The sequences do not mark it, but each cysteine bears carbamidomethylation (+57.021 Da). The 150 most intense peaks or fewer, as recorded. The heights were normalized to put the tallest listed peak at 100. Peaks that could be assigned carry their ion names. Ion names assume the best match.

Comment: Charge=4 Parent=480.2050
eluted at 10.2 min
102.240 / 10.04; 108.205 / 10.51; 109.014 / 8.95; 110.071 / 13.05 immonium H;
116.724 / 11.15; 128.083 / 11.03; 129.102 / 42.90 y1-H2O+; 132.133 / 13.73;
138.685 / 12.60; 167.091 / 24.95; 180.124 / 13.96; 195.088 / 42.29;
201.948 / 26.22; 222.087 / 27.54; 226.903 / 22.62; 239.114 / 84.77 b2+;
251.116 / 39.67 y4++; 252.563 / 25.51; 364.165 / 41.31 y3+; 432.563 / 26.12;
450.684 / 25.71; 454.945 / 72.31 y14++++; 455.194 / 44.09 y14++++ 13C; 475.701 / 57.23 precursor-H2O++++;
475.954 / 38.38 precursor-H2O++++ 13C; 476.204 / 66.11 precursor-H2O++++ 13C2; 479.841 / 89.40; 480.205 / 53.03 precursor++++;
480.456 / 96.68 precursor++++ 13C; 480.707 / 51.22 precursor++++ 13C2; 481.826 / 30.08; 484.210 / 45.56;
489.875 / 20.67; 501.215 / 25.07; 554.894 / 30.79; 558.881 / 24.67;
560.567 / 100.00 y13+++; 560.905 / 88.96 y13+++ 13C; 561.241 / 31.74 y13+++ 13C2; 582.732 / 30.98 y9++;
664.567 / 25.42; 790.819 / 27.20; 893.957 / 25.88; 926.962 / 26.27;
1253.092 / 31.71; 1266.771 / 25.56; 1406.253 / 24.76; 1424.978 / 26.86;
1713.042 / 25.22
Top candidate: THTEERPYECNHCGK
Est. probability: 90%
Mods: only the fixed ones
Calculated monoisotopic mass: 1916.7894 Da
Mass error: +0.8 ppm
Share of listed intensity explained: 54%
Observed mass: 1916.791 Da

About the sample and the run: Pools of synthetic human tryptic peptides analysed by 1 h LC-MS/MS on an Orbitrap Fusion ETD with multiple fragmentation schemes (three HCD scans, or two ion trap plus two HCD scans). Conditions of this sample: run type: standard. Dissociation method: HCD. Material: synthetic peptides.